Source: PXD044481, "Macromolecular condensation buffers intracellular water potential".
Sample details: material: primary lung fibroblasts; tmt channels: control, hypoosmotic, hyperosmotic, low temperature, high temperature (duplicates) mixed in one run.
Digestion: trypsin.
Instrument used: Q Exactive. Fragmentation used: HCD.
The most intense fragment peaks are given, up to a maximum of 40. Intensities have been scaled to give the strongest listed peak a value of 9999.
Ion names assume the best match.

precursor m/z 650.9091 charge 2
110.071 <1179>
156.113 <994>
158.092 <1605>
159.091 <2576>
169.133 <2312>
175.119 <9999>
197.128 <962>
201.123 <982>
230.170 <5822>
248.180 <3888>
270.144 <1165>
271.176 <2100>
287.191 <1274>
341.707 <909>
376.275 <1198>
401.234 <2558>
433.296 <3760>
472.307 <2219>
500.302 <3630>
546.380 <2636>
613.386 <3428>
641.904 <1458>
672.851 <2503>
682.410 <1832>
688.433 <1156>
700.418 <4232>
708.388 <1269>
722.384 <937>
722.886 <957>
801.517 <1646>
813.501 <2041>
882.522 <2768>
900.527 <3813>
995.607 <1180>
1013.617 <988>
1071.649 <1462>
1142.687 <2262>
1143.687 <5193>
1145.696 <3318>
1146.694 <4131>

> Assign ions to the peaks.
  158.09 y1-NH3
  175.12 y1
  201.12 internal-LS
  230.17 tag ion
  271.18 y2-NH3
  287.19 b1
  401.23 b2
  472.31 a3
  500.30 b3
  613.39 b4
  641.90 precursor-H2O++
  682.41 b5-H2O
  688.43 y6
  700.42 b5
  801.52 y7
  813.50 b6
  882.52 b7-H2O
  900.53 b7
  995.61 b8-H2O
  1013.62 b8

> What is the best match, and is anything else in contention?
[TMT6plex]-GNVLSLSLLR [firm, 99%]

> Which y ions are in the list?
y1, y6 and y7.

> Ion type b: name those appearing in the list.
b1, b2, b3, b4, b5, b6, b7 and b8.